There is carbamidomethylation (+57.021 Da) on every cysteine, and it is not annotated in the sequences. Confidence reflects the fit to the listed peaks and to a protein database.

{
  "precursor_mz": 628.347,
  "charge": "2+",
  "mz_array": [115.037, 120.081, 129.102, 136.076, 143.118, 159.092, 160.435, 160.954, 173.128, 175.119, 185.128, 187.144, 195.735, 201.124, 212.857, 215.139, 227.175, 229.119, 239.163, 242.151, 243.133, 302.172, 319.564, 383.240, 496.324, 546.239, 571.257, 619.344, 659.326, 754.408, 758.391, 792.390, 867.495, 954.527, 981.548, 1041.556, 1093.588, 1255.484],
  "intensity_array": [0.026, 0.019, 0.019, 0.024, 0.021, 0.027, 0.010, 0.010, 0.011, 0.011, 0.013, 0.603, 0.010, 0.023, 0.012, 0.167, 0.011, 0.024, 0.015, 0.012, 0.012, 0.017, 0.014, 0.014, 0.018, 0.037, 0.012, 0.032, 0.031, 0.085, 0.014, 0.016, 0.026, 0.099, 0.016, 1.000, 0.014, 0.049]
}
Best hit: TISSLEEIVEK(+8.01)
Confidence: secure, 99%
Modified residues: a heavy SILAC label on K11
Formula: C48[13C]6H94N10[15N]2O21
Calculated monoisotopic mass: 1254.6798 Da
Matched intensity: 83%
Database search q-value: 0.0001
Protein match: Transmembrane protein 192 (TMEM192, Q8IY95)
Residues: 227-237
Organism: Homo sapiens
Precursor neutral mass: 1254.679 Da
Peak annotations: 1041.56 -> y9 | 187.14 -> a2 | 215.14 -> b2 | 954.53 -> y8 | 754.41 -> y6 | 619.34 -> parent-H2O++ | 867.50 -> y7 | 229.12 -> VE internal | 201.12 -> IS internal | 496.32 -> y4 | 302.17 -> b3 | 383.24 -> y3 | 243.13 -> LE internal | 173.13 -> IS-CO internal

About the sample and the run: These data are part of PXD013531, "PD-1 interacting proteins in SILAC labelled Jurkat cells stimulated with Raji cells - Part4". Sampled organism(s): Homo sapiens. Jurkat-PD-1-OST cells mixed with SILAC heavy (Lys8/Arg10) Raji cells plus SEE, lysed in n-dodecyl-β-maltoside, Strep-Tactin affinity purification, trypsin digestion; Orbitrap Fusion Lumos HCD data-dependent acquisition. Recorded for this sample: strain: Jurkat T cells with heavy-labelled Raji B cells; material: PD-1-OST affinity-purified complexes from cell lysate; extract: Strep-Tactin affinity purification. The digesting enzyme was trypsin. Instrument | Orbitrap Fusion Lumos. The software merged each recognised isotope cluster into one peak at charge 1.